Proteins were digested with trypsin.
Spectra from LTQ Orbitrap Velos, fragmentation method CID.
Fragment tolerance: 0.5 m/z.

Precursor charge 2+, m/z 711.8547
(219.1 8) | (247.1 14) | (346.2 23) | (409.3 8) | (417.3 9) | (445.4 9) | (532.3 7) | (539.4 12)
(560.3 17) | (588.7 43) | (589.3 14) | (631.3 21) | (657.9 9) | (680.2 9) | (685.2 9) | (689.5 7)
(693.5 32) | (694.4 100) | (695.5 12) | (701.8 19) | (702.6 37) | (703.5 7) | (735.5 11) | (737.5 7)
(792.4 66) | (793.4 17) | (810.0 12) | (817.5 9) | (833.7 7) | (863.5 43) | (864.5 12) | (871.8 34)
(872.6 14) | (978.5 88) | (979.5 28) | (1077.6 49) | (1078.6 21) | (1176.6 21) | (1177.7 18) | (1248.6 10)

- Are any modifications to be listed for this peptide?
  Yes, it is modified: oxidation on M8.

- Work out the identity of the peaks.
  735.5: y(6); 792.4: y(7); 863.5: y(8); 978.5: y(9); 1077.6: y(10); 539.4: y(10)^2; 1176.6: y(11); 588.7: y(11)^2; 247.1: b(2); 346.2: b(3); 445.4: b(4); 560.3: b(5); 631.3: b(6); 1248.6: b(12); 817.5: b(8)-H2O; 219.1: a(2); 417.3: a(4); 532.3: a(5); 702.6: precursor-H2O^2; 793.4: y(7) iso1; 864.5: y(8) iso1; 979.5: y(9) iso1; 1078.6: y(10) iso1; 1177.7: y(11) iso1

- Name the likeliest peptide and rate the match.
  FVVVDAGM[+15.9949]NDLAR [0.99]

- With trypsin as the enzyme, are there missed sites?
  No missed sites.

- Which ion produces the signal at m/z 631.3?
  m/z 631.3 corresponds to b(6), i.e. the first 6 residues (FVVVDA), charge 1+.